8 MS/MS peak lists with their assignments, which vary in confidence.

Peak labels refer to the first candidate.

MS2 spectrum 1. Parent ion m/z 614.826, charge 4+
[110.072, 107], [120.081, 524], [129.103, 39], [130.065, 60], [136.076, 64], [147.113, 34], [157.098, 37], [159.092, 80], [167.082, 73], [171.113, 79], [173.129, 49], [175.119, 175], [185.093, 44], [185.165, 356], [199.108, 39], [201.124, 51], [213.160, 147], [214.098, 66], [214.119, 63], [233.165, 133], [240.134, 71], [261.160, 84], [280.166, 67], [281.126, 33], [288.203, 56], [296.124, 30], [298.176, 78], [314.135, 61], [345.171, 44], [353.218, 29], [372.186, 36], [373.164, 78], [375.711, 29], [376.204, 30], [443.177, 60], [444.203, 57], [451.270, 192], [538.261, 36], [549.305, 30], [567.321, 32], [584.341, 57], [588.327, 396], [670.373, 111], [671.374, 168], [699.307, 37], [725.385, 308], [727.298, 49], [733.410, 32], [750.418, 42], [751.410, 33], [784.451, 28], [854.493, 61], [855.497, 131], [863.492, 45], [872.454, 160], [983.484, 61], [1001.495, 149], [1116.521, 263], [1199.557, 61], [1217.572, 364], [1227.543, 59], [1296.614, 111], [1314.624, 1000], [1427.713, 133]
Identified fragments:
m/z 175.119: y1
m/z 288.203: y2
m/z 451.270: y3
m/z 588.327: y4
m/z 725.385: y5
m/z 872.454: y6
m/z 1001.495: y7
m/z 1116.521: y8
m/z 1217.572: y9
m/z 1314.624: y10
m/z 1427.713: y11
m/z 213.160: b2
m/z 584.341: b6
m/z 983.484: y7-H2O
m/z 1199.557: y9-H2O
m/z 1296.614: y10-H2O
m/z 353.218: b4-H2O
m/z 750.418: b8-H2O
m/z 863.492: b9-H2O
m/z 185.165: a2
m/z 129.103: int VG-CO
m/z 157.098: int VG
m/z 167.082: int PS-H2O
m/z 171.113: int PT-CO
m/z 173.129: int TV-CO
m/z 185.093: int PS
m/z 199.108: int PT
m/z 201.124: int TV
m/z 214.119: int VN
m/z 233.165: int LF-CO
m/z 261.160: int LF
m/z 280.166: int PSL-H2O
m/z 296.124: int PTD-H2O
m/z 298.176: int PSL
m/z 314.135: int PTD
m/z 372.186: int GTVN
m/z 443.177: int PTDE
m/z 110.072: H immonium
m/z 120.081: F immonium
m/z 136.076: Y immonium
Potential peptides:
#1 LVGTVNPSLFLPTDEFHHYLR with an M+1 precursor | firm
Elemental formula: C115H171N29O31
Share of listed intensity explained: 81%
Source protein: Protein kinase, putative (Tb10.70.4100, Q38BR3)
Protein's organism: Trypanosoma brucei
Stretches of unproven order: L1-V2, G3-N6, P7-F10

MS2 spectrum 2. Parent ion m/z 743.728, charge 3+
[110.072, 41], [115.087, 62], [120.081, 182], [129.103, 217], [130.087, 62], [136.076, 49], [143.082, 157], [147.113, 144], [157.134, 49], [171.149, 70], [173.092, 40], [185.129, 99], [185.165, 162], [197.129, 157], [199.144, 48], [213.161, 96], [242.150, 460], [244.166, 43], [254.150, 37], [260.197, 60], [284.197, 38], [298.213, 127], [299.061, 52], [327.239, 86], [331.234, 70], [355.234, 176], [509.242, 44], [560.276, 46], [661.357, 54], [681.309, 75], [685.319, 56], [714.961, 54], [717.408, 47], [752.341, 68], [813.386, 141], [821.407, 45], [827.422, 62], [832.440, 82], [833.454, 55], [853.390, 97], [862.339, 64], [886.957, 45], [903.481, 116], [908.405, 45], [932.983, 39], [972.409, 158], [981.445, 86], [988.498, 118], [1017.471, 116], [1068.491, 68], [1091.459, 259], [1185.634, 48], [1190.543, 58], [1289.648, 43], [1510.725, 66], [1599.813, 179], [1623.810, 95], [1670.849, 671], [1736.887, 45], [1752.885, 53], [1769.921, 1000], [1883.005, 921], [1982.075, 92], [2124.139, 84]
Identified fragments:
m/z 147.113: y1
m/z 260.197: y2
m/z 331.234: y3
m/z 832.440: y8
m/z 903.481: y9
m/z 143.082: b2
m/z 242.150: b3
m/z 355.234: b4
m/z 129.103: y1-H2O
m/z 130.087: y1-NH3
m/z 1752.885: b17-NH3
m/z 115.087: a2
m/z 327.239: a4
m/z 284.197: int AVI
m/z 110.072: H immonium
m/z 136.076: Y immonium
Potential peptides:
#1 AAVIVANH[Carbamidomethyl]YAMKADSGLEALK | tentative
#2 AAVIVANHYAMK[Carbamidomethyl]ADSGLEALK | speculative
Localization is not certain.

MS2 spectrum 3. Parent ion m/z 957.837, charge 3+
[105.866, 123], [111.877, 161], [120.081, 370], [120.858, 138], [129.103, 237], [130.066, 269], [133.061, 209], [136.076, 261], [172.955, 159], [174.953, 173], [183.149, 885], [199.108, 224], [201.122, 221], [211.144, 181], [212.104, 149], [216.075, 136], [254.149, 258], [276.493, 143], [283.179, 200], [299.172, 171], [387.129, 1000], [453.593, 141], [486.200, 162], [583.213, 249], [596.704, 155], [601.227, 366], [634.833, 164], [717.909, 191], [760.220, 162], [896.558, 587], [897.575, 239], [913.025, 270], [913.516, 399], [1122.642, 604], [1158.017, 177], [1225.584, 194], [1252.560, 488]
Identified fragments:
m/z 896.558: y8
m/z 1122.642: y10
m/z 913.025: y17++
m/z 387.129: b3
m/z 486.200: b4
m/z 601.227: b5
m/z 129.103: y1-H2O
m/z 201.122: y2-NH3
m/z 583.213: b5-H2O
m/z 183.149: int LP-CO
m/z 211.144: int LP
m/z 254.149: int VPG
m/z 283.179: int PGK
m/z 299.172: int LNA
m/z 120.081: F immonium
m/z 136.076: Y immonium
Potential peptides:
#1 [Formyl]-DWGVDVFTVPGKGYSLPEPIQLLNAK | tentative

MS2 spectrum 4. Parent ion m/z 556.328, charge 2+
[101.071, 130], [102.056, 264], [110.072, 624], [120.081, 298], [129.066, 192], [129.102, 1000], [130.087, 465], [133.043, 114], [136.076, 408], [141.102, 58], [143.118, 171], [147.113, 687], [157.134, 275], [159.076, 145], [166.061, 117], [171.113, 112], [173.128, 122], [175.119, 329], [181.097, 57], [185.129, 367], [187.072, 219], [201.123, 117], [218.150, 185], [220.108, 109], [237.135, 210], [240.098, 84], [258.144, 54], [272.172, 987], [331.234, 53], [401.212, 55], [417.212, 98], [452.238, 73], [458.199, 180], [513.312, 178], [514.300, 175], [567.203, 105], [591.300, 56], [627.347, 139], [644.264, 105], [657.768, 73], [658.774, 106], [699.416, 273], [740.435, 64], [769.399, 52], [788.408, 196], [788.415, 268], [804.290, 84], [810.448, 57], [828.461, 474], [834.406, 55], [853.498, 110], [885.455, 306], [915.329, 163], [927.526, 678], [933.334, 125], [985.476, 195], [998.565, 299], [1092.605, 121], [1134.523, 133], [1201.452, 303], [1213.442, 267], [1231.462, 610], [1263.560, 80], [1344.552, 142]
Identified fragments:
m/z 175.119: y1
m/z 272.172: y2
m/z 401.212: y3
m/z 514.300: y4
m/z 699.416: y5
m/z 828.461: y6
m/z 927.526: y7
m/z 998.565: y8
m/z 185.129: b2
m/z 810.448: y6-H2O
m/z 157.134: a2
m/z 102.056: E immonium
Potential peptides:
#1 LAVEK[Carbamidomethyl]LEPR | fair

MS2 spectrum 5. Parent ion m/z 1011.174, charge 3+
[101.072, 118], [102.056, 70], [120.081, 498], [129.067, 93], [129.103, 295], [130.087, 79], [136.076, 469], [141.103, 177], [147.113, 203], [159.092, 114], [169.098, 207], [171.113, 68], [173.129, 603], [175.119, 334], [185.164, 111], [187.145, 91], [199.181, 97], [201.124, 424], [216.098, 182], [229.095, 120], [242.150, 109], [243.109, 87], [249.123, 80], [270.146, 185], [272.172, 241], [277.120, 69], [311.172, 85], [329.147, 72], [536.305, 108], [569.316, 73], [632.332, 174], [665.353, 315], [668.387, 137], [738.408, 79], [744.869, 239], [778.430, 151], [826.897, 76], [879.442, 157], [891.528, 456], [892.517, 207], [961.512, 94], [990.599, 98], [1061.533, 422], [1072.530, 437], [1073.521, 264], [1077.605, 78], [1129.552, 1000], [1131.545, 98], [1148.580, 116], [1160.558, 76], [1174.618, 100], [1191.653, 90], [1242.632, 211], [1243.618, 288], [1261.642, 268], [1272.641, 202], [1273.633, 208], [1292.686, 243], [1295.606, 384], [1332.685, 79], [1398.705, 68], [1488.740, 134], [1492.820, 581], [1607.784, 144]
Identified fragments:
m/z 175.119: y1
m/z 569.316: y5
m/z 668.387: y6
m/z 1061.533: y9
m/z 1174.618: y10
m/z 1261.642: y11
m/z 1332.685: y12
m/z 1607.784: y15
m/z 1148.580: y21++
m/z 1242.632: y23++
m/z 270.146: int PAT
m/z 102.056: E immonium
m/z 120.081: F immonium
m/z 136.076: Y immonium
Potential peptides:
#1 YDPATSTLN[Deamidated]FSIISSTASLTYEVHTGVR | tentative
#2 YDPATSTLNFSIISSTASLTYEVHTGVR with an M+1 precursor | tentative
The 1 Da shift has two readings: isotope or deamidation.
Source protein: RING-type domain-containing protein (Tb10.389.0570, Q388V2)
Protein's organism: Trypanosoma brucei

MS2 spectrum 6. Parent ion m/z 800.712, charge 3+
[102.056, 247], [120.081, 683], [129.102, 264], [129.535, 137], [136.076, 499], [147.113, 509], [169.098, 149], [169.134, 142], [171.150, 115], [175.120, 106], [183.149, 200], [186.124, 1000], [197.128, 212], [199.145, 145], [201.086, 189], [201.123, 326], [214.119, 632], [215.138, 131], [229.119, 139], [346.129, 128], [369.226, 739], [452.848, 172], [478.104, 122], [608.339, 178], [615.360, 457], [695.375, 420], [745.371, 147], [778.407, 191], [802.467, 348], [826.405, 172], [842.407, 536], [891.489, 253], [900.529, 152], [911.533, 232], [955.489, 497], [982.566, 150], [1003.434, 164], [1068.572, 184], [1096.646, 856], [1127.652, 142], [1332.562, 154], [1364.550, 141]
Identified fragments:
m/z 147.113: y1
m/z 608.339: y5
m/z 695.375: y6
m/z 842.407: y7
m/z 955.489: y8
m/z 1068.572: y9
m/z 214.119: b2
m/z 1332.562: b14
m/z 129.102: y1-H2O
m/z 778.407: y7-CH4SO
m/z 891.489: y8-CH4SO
m/z 186.124: a2
m/z 102.056: E immonium
m/z 136.076: Y immonium
Potential peptides:
#1 NVSSGN[Deamidated]GVTEDAEAIIM[Oxidation]SANYLK | good
Elemental formula: C100H162N26O40S
Share of listed intensity explained: 45%
Source protein: Lysophospholipase, putative (Tb08.11J15.160, D6XM23)
Protein's organism: Trypanosoma brucei
Stretches of unproven order: N1-V2, S3-A14, A19-L22

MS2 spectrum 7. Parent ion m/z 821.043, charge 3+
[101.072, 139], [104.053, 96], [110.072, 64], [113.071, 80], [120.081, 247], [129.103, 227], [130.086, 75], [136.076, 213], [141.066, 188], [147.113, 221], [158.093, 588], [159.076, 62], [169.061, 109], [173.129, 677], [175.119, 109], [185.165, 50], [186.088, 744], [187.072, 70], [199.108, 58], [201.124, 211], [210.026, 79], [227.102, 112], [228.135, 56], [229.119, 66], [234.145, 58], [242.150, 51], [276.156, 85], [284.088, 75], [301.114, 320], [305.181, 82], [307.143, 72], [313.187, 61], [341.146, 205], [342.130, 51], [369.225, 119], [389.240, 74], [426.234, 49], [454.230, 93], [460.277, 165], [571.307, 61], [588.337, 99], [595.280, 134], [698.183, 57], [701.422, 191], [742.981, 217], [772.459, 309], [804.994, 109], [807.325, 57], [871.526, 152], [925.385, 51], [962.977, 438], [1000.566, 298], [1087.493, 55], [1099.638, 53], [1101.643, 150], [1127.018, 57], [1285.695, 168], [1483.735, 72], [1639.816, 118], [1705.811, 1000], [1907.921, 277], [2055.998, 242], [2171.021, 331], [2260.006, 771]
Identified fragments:
m/z 147.113: y1
m/z 234.145: y2
m/z 305.181: y3
m/z 2260.006: y21
m/z 201.124: b2
m/z 129.103: y1-H2O
m/z 130.086: y1-NH3
m/z 173.129: a2
m/z 104.053: M immonium
m/z 120.081: F immonium
Potential peptides:
#1 TVSSDSDVDSMREVLNSAFDASK with an M+1 precursor | tentative
#2 TVSSDSDVDSMREVLN[Deamidated]SAFDASK | speculative
The 1 Da shift has two readings: isotope or deamidation.

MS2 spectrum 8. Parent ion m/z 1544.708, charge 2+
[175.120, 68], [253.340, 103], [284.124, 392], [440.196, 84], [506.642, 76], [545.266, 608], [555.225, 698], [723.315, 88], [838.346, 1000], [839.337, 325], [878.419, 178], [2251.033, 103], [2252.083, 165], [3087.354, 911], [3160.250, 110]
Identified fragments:
m/z 175.120: y1
m/z 545.266: y5
m/z 878.419: y7
m/z 440.196: b4
m/z 555.225: b5
m/z 723.315: b7
m/z 838.346: b8
m/z 284.124: int PAD
Potential peptides:
#1 C[Pyro-carbamidomethyl]KPADPADPTSSEAFVAQAGQVWFPDSAR | speculative

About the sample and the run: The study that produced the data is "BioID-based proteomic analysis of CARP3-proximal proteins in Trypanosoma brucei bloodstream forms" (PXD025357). Sample species: Trypanosoma brucei. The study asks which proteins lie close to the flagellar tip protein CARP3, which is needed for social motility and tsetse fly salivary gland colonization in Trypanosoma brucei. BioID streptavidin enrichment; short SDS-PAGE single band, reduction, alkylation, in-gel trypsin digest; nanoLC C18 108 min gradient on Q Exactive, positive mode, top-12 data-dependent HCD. Cleavage enzyme: trypsin. MS used: Q Exactive. Processing: isotope clusters collapsed and converted to charge 1; other peaks left as measured.